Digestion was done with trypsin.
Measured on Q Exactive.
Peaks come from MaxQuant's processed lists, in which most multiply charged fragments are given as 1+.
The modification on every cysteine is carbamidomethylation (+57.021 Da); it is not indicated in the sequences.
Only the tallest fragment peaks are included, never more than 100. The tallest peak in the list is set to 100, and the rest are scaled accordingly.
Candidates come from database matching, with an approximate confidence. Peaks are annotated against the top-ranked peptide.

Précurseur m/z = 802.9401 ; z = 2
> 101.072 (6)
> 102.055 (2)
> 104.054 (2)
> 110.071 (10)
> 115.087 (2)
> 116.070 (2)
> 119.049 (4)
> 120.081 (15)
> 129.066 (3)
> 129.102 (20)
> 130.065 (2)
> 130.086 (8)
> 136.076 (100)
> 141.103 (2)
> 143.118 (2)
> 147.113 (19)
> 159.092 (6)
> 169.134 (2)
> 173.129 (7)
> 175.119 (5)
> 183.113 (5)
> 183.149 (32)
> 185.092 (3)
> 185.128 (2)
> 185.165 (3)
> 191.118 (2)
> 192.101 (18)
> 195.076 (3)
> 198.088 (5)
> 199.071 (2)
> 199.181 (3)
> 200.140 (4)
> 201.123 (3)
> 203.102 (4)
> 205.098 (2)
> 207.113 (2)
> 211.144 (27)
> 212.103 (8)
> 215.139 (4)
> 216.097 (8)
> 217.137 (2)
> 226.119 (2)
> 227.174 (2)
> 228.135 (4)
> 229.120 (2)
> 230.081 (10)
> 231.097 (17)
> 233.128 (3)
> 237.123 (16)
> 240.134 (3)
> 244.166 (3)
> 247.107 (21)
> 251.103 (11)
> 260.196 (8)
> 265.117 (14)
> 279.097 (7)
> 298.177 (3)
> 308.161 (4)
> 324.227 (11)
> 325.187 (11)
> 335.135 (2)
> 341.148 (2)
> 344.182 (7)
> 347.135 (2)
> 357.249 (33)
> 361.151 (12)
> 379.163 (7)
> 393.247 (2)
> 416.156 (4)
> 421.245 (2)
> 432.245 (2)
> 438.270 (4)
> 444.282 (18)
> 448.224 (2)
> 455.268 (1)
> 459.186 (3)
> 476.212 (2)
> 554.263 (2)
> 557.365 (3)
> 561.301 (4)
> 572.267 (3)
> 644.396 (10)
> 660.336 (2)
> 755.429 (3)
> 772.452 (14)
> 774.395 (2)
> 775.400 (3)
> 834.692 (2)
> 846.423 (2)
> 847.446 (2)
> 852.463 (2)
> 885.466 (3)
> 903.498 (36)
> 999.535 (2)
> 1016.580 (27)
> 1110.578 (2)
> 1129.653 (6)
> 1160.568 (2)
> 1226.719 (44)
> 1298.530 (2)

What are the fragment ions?
y1+ = 147.113 | y2+ = 260.196 | y3+ = 357.249 | y4+ = 444.282 | y5+ = 557.365 | y6+ = 644.396 | y7+ = 772.452 | y8+ = 903.498 | y9+ = 1016.580 | y10+ = 1129.653 | y11+ = 1226.719 | b2+ = 265.117 | b3+ = 379.163 | b4+ = 476.212 | y1-H2O+ = 129.102 | y1-NH3+ = 130.086 | y7-NH3+ = 755.429 | b2-H2O+ = 247.107 | b3-H2O+ = 361.151 | b4-NH3+ = 459.186 | b5-NH3+ = 572.267 | a2+ = 237.123 | internal-SL-CO = 173.129 | internal-SL-H2O = 183.113 | internal-PL-CO = 183.149 | internal-SP = 185.092 | internal-TN-H2O = 198.088 | internal-LL-CO = 199.181 | internal-SL = 201.123 | internal-PL = 211.144 | internal-NP = 212.103 | internal-TN = 216.097 | internal-LL = 227.174 | internal-LSP = 298.177 | internal-PLL = 324.227 | internal-NPL = 325.187 | internal-MQS = 347.135 | internal-NPLL = 438.270 | internal-PLLM = 455.268 | imm. Q = 101.072 | imm. M = 104.054 | imm. Y = 136.076

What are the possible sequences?
YTNPLLMQSLSPLK
Confidence: 99%

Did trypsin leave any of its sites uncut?
None were missed.